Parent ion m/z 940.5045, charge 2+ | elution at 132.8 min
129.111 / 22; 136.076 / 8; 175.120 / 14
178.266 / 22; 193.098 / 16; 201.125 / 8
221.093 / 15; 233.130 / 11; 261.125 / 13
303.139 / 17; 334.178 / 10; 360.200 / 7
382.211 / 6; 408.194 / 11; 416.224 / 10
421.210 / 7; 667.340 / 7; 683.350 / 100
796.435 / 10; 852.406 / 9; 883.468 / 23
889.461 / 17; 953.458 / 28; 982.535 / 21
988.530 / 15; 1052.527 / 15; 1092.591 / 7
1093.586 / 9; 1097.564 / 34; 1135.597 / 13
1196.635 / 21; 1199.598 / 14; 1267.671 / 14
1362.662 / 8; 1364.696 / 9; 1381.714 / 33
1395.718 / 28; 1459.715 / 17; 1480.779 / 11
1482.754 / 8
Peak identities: 175.12 [y1], 201.13 [internal-SI], 360.20 [y3], 382.21 [b5-H2O], 667.34 [b8-NH3], 683.35 [y6], 796.44 [y7], 883.47 [y8], 982.54 [y9], 1097.56 [y10], 1196.64 [y11], 1267.67 [y12], 1364.70 [y13-NH3], 1381.71 [y13], 1480.78 [y14]
Match: GTGLAVNAVDVSIPPEANR
Match confidence: very strong, 99%
Alternatives: none
Modifications: none
Elemental formula: C80H134N24O28
Mass error: +7.7 ppm
Intensity explained: 48%
Backbone bonds with an ion: 11 of 18
Protein match: Hypothetical conserved protein (RHE_CH00450, Q2KD15)
Taxon: Rhizobium etli

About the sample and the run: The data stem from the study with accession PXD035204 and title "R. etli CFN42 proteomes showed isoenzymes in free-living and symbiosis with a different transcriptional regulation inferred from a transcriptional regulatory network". Sample: Rhizobium etli CFN 42. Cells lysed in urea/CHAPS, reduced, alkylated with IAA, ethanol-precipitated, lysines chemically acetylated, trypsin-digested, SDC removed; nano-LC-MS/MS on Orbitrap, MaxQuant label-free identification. Sample conditions: strain: CFN42; material: bacteroids from root nodules; setting: symbiosis with Phaseolus vulgaris; time: 18 days post-inoculation. Digestion enzyme: trypsin. The peptide ions were fragmented by HCD; the mass spectrometer was LTQ.